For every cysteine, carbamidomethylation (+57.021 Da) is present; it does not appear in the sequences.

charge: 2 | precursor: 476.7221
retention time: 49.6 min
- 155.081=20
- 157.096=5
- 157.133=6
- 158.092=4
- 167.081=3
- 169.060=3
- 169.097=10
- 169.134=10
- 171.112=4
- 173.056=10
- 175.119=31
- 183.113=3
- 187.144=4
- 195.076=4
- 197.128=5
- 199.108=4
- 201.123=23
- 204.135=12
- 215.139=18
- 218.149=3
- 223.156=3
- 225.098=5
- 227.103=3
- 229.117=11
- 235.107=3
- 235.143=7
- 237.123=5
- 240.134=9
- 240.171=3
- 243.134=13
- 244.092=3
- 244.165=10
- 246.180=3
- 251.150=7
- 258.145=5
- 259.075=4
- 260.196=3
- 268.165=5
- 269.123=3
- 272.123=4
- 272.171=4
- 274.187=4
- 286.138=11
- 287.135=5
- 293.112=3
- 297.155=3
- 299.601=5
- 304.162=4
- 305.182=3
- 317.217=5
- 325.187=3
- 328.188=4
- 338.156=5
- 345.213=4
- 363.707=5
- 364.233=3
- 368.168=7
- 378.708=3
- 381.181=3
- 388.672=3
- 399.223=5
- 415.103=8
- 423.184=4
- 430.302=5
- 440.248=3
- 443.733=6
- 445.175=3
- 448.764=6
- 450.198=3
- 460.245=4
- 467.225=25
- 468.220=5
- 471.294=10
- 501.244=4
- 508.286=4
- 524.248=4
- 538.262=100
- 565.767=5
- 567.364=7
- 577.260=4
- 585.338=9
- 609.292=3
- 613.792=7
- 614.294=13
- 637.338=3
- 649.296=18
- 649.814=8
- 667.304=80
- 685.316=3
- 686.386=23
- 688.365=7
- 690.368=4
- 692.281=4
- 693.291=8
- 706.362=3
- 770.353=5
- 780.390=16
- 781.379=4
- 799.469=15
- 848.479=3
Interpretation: GDLEAYER
ID confidence: 99%
Not ruled out: none in contention
Mods: none
Theoretical neutral mass: 951.4298 Da
Precursor error: -0.1 ppm
Bond coverage: 6 of 7
From protein: CRISPR-associated protein Cmr3 (aq_386, O66707)
Species: Aquifex aeolicus
Peak labels: 175.119 [y(1)], 304.162 [y(2)], 467.225 [y(3)], 538.262 [y(4)], 667.304 [y(5)], 780.390 [y(6)], 173.056 [b(2)], 286.138 [b(3)], 158.092 [y(1)-NH3], 287.135 [y(2)-NH3], 450.198 [y(3)-NH3], 649.296 [y(5)-H2O], 258.145 [a(3)]

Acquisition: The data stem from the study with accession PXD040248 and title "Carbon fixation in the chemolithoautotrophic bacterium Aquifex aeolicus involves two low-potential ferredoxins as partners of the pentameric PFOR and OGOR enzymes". Sample origin: Aquifex aeolicus. Conditions of this sample: strain: VF5; material: cells; medium: SME mineral medium with thiosulfate under H2/CO2; time: late exponential phase; extract: total protein extract (5% SDS), S-Trap digestion. Proteins were subjected to digestion with trypsin. Setup: Q Exactive, HCD.